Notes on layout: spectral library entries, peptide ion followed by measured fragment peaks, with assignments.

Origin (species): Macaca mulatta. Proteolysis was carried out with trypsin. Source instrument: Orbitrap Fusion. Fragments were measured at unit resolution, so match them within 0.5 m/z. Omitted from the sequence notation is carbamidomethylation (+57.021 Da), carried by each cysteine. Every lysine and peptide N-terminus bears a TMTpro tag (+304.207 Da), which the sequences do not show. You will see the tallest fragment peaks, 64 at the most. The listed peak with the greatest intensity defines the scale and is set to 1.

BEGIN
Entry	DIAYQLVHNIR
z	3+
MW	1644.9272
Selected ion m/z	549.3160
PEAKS
270.3  0.06, 292.1  0.09
319.7  0.05 "y5 2+", 376.2  0.05 "y6 2+"
384.2  0.18 "y3-H2O or b4 2+", 384.7  0.05
392.7  0.02, 402.3  0.18 "y3"
403.3  0.03 "y3 isotope", 420.3  0.08 "b1"
431.2  0.05, 431.7  0.08
432.3  0.03, 440.3  0.03 "y7 2+"
448.3  0.12 "b5 2+", 448.7  0.05
504.3  0.04, 504.8  0.18 "b6 2+"
505.3  0.07, 521.8  0.10 "y8 2+"
522.3  0.06, 533.3  0.11 "b2"
534.3  0.03 "b2 isotope", 539.3  0.65 "y4"
539.8  0.03, 540.3  0.15
543.2  0.07, 543.7  0.10 "precursor-H2O 3+"
544.0  0.03, 580.3  0.03
603.4  0.07, 604.4  1.00 "b3"
605.4  0.21 "b3 isotope", 613.9  0.05
614.4  0.06, 622.9  0.10 "b8 2+"
623.4  0.06, 638.4  0.62 "y5"
639.4  0.21 "y5 isotope", 679.9  0.07 "b9 2+"
680.4  0.07, 734.6  0.04
736.4  0.09 "b10 2+", 737.0  0.06
743.5  0.06, 744.0  0.05
745.0  0.04, 745.5  0.04
745.9  0.07, 746.4  0.06
751.5  0.45 "y6", 752.5  0.18 "y6 isotope"
767.5  0.25 "b4", 768.5  0.07 "b4 isotope"
862.5  0.04 "y7-NH3", 879.6  0.12 "y7"
880.5  0.05 "y7 isotope", 894.5  0.03
895.5  0.31 "b5", 896.4  0.09 "b5 isotope"
1008.6  0.07 "b6", 1009.6  0.03 "b6 isotope"
1107.7  0.07 "b7", 1108.7  0.04 "b7 isotope"
END
Chance of being right: 99%

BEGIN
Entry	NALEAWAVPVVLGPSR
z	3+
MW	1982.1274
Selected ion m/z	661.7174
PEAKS
359.2  0.08 "y3", 402.3  0.03
409.3  0.05, 412.8  0.13 "y8 2+"
413.3  0.06, 416.3  0.42 "y4"
417.3  0.08 "y4 isotope", 451.3  0.08
462.3  0.04, 472.3  0.03 "b2-H2O"
495.3  0.18 "b6 2+", 495.8  0.04
529.4  0.07 "y5", 530.4  0.09
530.9  0.75 "b7 2+", 531.4  0.37
531.9  0.06, 547.4  0.04
547.9  0.05, 548.4  0.04
573.4  0.07, 579.9  0.08
580.4  0.95 "b8 2+", 580.9  0.52
581.4  0.14, 581.8  0.03
590.9  0.03 "y11 2+", 598.4  0.04
603.4  0.03 "b3", 603.9  0.14
604.4  0.19, 604.9  0.06
628.4  0.06 "y6", 628.9  0.03 "b9 2+"
629.4  0.03, 653.4  0.03
678.4  0.03, 694.4  0.05
728.0  0.21 "b11 2+", 728.5  0.16
729.0  0.06, 732.5  0.05 "b4"
767.9  0.03, 784.5  0.53 "b12 2+"
785.0  0.45, 785.5  0.16
803.5  0.12 "b5", 804.5  0.04 "b5 isotope"
808.0  0.02, 813.0  0.14 "b13 2+"
813.6  0.12, 814.0  0.05
824.6  1.00 "y8", 825.6  0.48 "y8 isotope"
826.5  0.08, 923.6  0.14 "y9"
924.6  0.05 "y9 isotope", 994.6  0.07 "y10"
995.6  0.03 "y10 isotope", 1060.7  0.04 "b7"
1061.7  0.03 "b7 isotope", 1145.7  0.03
1159.8  0.22 "b8", 1160.7  0.14 "b8 isotope"
END
Chance of being right: 99%